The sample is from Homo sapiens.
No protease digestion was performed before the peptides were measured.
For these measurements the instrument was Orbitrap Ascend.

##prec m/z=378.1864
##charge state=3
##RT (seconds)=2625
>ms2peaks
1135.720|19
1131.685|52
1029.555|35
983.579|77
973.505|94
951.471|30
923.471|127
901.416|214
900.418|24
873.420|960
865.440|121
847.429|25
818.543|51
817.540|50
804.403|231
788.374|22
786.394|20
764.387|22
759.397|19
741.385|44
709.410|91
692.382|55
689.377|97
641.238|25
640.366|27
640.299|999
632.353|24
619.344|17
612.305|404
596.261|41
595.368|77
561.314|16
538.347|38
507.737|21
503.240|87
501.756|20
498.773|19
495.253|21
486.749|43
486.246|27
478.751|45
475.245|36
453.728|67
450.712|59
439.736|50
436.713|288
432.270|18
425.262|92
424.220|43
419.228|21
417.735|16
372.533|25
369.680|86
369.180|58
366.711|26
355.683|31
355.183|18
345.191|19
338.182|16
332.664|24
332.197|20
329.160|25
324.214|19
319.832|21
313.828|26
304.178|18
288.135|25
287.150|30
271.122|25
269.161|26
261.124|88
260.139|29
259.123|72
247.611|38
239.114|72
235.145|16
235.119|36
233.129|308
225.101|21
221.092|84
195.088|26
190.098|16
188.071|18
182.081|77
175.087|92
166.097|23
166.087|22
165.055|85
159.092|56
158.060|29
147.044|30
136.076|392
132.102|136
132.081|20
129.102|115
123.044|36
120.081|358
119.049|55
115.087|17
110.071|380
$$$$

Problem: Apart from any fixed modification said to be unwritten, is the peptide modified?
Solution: No reportable modification.

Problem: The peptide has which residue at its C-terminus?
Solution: Tyrosine, i.e. Y.

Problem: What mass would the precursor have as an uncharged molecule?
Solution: The m/z less the proton mass (1.00728), all multiplied by 3, is 1131.537 Da.

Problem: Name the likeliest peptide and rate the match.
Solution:
#1 FRKEAGDFY (99%)

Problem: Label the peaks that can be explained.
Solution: 182.081 is y1; 304.178 is b2; 432.270 is b3; 561.314 is b4; 632.353 is b5; 689.377 is b6; 345.191 is b6 2+; 804.403 is b7; 951.471 is b8; 287.150 is b2-NH3; 786.394 is b7-H2O; 923.471 is a8; 120.081 is F immonium; 136.076 is Y immonium
Further peaks fit a co-eluting peptide: HTWNGIRHL (3+), giving 132.102 is y1; 239.114 is b2; 269.161 is y2; 425.262 is y3; 538.347 is y4; 595.368 is y5; 596.261 is b5; 709.410 is y6; 865.440 is b7